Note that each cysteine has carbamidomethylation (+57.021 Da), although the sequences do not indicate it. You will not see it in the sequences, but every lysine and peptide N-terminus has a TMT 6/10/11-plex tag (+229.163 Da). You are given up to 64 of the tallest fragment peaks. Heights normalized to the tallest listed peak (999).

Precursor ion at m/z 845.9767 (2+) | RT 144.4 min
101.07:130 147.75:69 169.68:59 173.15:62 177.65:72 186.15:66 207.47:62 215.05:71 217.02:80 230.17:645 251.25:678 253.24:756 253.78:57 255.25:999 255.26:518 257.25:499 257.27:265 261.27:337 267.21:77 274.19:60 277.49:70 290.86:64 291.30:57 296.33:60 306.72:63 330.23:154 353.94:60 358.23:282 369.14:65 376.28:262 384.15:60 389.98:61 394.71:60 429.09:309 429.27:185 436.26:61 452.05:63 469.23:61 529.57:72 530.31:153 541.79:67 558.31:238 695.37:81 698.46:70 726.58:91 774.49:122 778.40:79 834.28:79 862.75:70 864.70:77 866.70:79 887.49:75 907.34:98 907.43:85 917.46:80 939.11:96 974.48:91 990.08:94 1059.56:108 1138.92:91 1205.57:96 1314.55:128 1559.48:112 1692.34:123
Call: QAEMLDGLLDK (99%)
Molecular formula: C68[13C]8H129N15[15N]2O23S | Monoisotopic mass: 1689.9377 Da | Mass error: +0.7 ppm | Explained intensity: 24% | Source protein: Adenylate kinase 2, mitochondrial (AK2, A0A3Q2DCP3) | Order not fixed by the main ion series: M4-D6, L8-D10
Fragment matches: 376.28: y1 | 774.49: y5 | 358.23: b1 | 429.27: b2 | 558.31: b3 | 917.46: b6 | 974.48: b7 | 436.26: y6-H2O(2+) | 330.23: a1 | 530.31: a3 | 101.07: imm Q | 230.17: intact tag

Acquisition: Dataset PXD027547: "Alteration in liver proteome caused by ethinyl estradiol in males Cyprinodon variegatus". The sample material stems from Cyprinodon variegatus. The study asks how the synthetic estrogen ethinyl estradiol changes the liver proteome of adult male sheepshead minnow. Fish were exposed to 100 ng/L ethinyl estradiol or a DMSO solvent control for 7 days. Five pools per treatment, each of three fish, were labelled in one TMT10-plex set and split into 8 fractions. Recorded for this sample: run type: fraction series; material: liver; sex: male; TMT mix: 5 ethinyl estradiol 100 ng/L pools and 5 solvent control (DMSO) pools; time: 7 days exposure. The peptides come from proteins digested with trypsin. Instrument for these spectra: LTQ Orbitrap Elite.